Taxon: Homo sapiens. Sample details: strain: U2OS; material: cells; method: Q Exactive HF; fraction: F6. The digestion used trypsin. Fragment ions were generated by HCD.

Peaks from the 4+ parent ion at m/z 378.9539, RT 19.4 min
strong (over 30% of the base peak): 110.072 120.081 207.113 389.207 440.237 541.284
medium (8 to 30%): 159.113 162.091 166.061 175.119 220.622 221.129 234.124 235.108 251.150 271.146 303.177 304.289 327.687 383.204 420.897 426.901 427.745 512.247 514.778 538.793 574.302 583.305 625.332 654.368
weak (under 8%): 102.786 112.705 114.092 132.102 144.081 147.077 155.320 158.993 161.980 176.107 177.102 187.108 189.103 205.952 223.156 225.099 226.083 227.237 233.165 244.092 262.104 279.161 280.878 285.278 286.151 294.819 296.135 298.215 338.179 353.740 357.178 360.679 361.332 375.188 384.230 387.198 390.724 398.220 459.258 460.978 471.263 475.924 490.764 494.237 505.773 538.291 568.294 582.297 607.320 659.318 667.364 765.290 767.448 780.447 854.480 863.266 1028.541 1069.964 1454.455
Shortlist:
- SFIHSSSLITHQR, firm
Chemical formula: C66H105N21O20
Monoisotopic mass: 1511.7845 Da
Explained intensity: 68%
Source protein: Zinc finger protein 256 (ZNF256, Q9Y2P7)
Protein's organism: Homo sapiens
Neutral mass: 1511.786 Da
Annotation:
mz,ion
207.113,a2
541.284,y4
110.072,immonium H
120.081,immonium F
389.207,y10^3
440.237,y3
514.778,y9^2
654.368,y5
251.150,internal IH
426.901,y11^3
303.177,y2
271.146,y4^2
574.302,y10-18^2
220.622,y3^2
327.687,y5^2
175.119,y1
235.108,b2
234.124,b4-18^2
583.305,y10^2
427.745,y7^2
1028.541,y9
475.924,y12^3
505.773,y9-18^2
225.099,internal HS
223.156,internal IH-28
375.188,internal SSSL
244.092,internal SSS-18
471.263,y8^2
286.151,y2-17
854.480,y7
767.448,y6
398.220,internal FIH
659.318,b6
384.230,y6^2
262.104,internal SSS